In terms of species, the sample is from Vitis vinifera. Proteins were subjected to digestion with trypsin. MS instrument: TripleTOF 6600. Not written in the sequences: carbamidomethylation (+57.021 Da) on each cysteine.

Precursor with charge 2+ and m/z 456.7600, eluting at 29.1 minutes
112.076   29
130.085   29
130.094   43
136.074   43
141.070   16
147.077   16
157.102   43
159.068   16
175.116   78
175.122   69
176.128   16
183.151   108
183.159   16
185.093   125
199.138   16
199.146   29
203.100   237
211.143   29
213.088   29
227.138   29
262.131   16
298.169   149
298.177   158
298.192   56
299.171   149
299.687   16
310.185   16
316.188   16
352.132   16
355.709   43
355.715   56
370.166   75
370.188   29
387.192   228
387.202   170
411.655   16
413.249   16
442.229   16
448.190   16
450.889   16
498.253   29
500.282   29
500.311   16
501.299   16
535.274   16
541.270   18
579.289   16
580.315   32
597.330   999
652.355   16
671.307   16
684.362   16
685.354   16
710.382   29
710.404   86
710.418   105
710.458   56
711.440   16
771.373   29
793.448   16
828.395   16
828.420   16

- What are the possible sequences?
  #1 TTLPIPDR [0.99]

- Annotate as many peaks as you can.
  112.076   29 none
130.085   29 none
130.094   43 none
136.074   43 none
141.070   16 none
147.077   16 none
157.102   43 none
159.068   16 none
175.116   78 none
175.122   69 y1
176.128   16 y1 iso1
183.151   108 internal LP-CO
183.159   16 none
185.093   125 b2-H2O
199.138   16 none
199.146   29 none
203.100   237 b2
211.143   29 internal LP
213.088   29 internal PD
227.138   29 none
262.131   16 none
298.169   149 none
298.177   158 b3-H2O
298.192   56 none
299.171   149 y5^2
299.687   16 none
310.185   16 none
316.188   16 b3
352.132   16 none
355.709   43 none
355.715   56 y6^2
370.166   75 y3-NH3
370.188   29 none
387.192   228 none
387.202   170 y3
411.655   16 none
413.249   16 b4
442.229   16 none
448.190   16 none
450.889   16 none
498.253   29 none
500.282   29 y4
500.311   16 none
501.299   16 none
535.274   16 none
541.270   18 none
579.289   16 none
580.315   32 y5-NH3
597.330   999 y5
652.355   16 none
671.307   16 none
684.362   16 none
685.354   16 none
710.382   29 none
710.404   86 none
710.418   105 y6
710.458   56 none
711.440   16 none
771.373   29 none
793.448   16 y7-H2O
828.395   16 none
828.420   16 none

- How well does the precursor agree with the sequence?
  theoretical_mz=456.7611; error=-2.4 ppm.